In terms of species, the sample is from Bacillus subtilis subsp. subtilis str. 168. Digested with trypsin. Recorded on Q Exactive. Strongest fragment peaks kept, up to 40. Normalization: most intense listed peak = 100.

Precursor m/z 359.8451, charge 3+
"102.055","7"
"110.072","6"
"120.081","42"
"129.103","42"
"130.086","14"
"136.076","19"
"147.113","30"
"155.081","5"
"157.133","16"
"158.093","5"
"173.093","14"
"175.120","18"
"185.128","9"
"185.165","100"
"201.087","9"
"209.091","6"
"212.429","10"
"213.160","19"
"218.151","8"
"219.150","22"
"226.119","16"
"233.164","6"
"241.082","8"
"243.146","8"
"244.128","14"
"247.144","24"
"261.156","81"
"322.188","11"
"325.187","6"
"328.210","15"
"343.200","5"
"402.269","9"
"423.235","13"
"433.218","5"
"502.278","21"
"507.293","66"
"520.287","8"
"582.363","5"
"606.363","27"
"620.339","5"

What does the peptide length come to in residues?
It contains 9 residues.

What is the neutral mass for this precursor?
1076.513 Da, obtained as 3 × (m/z − 1.00728).

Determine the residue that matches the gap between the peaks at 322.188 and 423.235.
Spacing 101.047 -> threonine (T), residue mass 101.048.

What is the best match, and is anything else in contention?
LAEEDPTFR
Confidence in the match: secure, 99%
Competing matches: none found

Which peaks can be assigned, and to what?
  102.055 imm. E
  120.081 imm. F
  157.133 a2
  158.093 y1-NH3
  175.120 y1
  185.128 b2
  322.188 y2
  423.235 y3
  502.278 y4-H2O
  520.287 y4

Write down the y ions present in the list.
y1, y2, y3 and y4.

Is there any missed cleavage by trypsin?
Count: 0.

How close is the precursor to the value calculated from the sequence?
The theoretical m/z is 359.8452, which gives an error of -0.3 ppm.

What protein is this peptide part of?
Elongation factor G (fusA, P80868), residues 429 to 437.